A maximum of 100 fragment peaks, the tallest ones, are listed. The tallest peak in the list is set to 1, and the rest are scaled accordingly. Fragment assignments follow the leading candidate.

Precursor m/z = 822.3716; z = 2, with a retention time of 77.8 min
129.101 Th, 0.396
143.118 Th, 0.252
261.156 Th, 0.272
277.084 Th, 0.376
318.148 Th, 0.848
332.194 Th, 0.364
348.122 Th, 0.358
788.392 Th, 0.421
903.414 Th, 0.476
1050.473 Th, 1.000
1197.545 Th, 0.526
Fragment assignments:
ion	m/z
y2 +NK	261.156
y3 +A	332.194
y8	788.392
y9 +D	903.414
y10 +F	1050.473
y11 +F	1197.545
b3 +VAM(ox)	318.148
y1-H2O	129.101
a2	143.118
internal-M(ox)E	277.084
internal-AM(ox)E	348.122
Assignment: VAM(ox)EFFDAADAQANK
Certainty: 99%
Alternatives: none in contention
Mods: oxidation on M3
Theoretical neutral mass: 1642.7297 Da
Precursor error: -0.7 ppm
Bond coverage: 7 of 14
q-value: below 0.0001
Species: Chlamydomonas reinhardtii

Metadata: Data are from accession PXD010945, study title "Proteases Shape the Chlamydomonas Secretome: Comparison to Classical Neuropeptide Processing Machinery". Source species: Chlamydomonas reinhardtii. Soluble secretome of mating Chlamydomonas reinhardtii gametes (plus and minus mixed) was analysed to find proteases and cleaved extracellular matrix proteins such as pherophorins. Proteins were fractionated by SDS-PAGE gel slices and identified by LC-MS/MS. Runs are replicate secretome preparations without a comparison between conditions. Conditions of this sample: material: soluble secretome of mating gametes; extract: SDS-PAGE gel slice, tryptic digest. Proteolytic enzyme: trypsin. Measured on Orbitrap Fusion.